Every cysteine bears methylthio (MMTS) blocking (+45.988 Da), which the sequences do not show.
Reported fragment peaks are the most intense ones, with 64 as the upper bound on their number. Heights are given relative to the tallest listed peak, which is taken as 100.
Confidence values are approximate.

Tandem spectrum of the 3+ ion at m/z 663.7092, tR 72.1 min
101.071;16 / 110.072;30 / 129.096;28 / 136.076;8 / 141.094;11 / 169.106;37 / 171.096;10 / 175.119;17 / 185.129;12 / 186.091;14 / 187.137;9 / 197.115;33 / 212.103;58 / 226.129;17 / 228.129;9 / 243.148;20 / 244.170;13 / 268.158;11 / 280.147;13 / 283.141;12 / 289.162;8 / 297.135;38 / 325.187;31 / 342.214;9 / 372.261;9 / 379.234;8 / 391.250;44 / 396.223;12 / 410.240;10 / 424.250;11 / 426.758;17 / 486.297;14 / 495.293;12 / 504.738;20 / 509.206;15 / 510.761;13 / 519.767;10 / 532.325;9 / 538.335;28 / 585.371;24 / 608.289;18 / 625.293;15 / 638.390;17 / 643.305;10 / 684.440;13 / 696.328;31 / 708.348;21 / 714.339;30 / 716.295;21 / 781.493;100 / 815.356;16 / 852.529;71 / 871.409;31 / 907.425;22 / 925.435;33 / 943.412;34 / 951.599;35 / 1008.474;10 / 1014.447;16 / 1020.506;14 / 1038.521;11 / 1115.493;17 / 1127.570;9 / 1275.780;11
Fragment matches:
372.261,y3 +KPK
585.371,y5 +VN
684.440,y6 +V
781.493,y7 +P
391.250,y7++
852.529,y8 +A
951.599,y9 +V
1275.780,y12 +PNL
638.390,y12++
643.305,b6
714.339,b7 +A
925.435,b9 +PN
1038.521,b10 +L
625.293,b6-H2O
696.328,b7-H2O
907.425,b9-H2O
1020.506,b10-H2O
101.071,a1
212.103,internal PN
283.141,internal APN
325.187,internal PNL
342.214,internal VNK
396.223,internal APNL
410.240,internal PVVN
495.293,internal PNLVA
538.335,internal PVVNK
Rank 1: QGQETVAPNLVAPVVNKPK [0.99]
Chemical formula: C88H149N25O27; Share of listed intensity explained: 51%; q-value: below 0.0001; Protein: Microtubule-associated protein RP/EB family member 1 (MAPRE1, Q5ZLC7); Position in protein: 131-149; Organism: Gallus gallus; Neutral mass: 1988.106 Da

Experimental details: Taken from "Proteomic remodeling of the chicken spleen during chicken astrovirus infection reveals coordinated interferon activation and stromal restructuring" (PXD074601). Sample: Gallus gallus. Experimental condition: strain: specific-pathogen-free White Leghorn; material: spleen; time: 4 days post-infection. Proteins were digested with trypsin. Analysis was carried out on Q Exactive.